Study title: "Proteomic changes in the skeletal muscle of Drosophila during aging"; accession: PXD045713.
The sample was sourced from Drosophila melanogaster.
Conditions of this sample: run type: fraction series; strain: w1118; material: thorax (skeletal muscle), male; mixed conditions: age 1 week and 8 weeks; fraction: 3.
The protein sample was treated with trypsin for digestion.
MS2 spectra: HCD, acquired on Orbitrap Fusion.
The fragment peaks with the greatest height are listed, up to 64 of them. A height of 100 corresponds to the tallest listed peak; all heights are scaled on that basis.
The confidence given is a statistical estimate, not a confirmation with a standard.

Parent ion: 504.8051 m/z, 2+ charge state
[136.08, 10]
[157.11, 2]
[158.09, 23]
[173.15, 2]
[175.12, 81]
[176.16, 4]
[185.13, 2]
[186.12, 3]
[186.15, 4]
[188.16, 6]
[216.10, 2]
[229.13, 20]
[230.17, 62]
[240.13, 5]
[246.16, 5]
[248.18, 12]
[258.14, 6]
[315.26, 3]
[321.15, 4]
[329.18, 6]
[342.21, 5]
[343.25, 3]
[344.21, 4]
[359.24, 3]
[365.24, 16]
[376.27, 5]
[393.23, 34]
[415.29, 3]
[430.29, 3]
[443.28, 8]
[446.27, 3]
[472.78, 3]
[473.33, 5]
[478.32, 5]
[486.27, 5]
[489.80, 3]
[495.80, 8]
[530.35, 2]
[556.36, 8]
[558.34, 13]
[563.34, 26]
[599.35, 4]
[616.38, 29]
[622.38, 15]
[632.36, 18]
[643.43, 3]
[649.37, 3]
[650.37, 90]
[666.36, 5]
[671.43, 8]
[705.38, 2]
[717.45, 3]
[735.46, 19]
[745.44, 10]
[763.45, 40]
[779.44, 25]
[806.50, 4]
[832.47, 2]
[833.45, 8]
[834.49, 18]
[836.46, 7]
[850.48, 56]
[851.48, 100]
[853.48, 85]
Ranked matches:
1) [+229.1629]-YIGSLAR [0.90]
Molecular formula: C43[13C]4H78N11[15N]O12 | Monoisotopic mass: 1007.5967 Da | Error: -1.0 ppm | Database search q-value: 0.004 | Precursor neutral mass: 1007.596 Da
Interpreted peaks:
[136.08, 10] (imm. Y)
[157.11, 2] (y1-H2O)
[158.09, 23] (y1-NH3)
[173.15, 2] (none)
[175.12, 81] (y1)
[176.16, 4] (none)
[185.13, 2] (int(LA))
[186.12, 3] (none)
[186.15, 4] (none)
[188.16, 6] (none)
[216.10, 2] (none)
[229.13, 20] (y2-NH3)
[230.17, 62] (tag ion)
[240.13, 5] (int(IGS-H2O))
[246.16, 5] (y2)
[248.18, 12] (none)
[258.14, 6] (int(IGS))
[315.26, 3] (none)
[321.15, 4] (none)
[329.18, 6] (int(GSLA))
[342.21, 5] (y3-NH3)
[343.25, 3] (none)
[344.21, 4] (none)
[359.24, 3] (y3)
[365.24, 16] (a1)
[376.27, 5] (none)
[393.23, 34] (b1)
[415.29, 3] (none)
[430.29, 3] (none)
[443.28, 8] (none)
[446.27, 3] (y4)
[472.78, 3] (none)
[473.33, 5] (none)
[478.32, 5] (a2)
[486.27, 5] (y5-NH3)
[489.80, 3] (none)
[495.80, 8] (p-H2O²⁺)
[530.35, 2] (none)
[556.36, 8] (none)
[558.34, 13] (none)
[563.34, 26] (b3)
[599.35, 4] (y6-NH3)
[616.38, 29] (y6)
[622.38, 15] (a4)
[632.36, 18] (b4-H2O)
[643.43, 3] (none)
[649.37, 3] (none)
[650.37, 90] (b4)
[666.36, 5] (none)
[671.43, 8] (none)
[705.38, 2] (none)
[717.45, 3] (none)
[735.46, 19] (a5)
[745.44, 10] (b5-H2O)
[763.45, 40] (b5)
[779.44, 25] (none)
[806.50, 4] (a6)
[832.47, 2] (none)
[833.45, 8] (none)
[834.49, 18] (b6)
[836.46, 7] (none)
[850.48, 56] (none)
[851.48, 100] (none)
[853.48, 85] (none)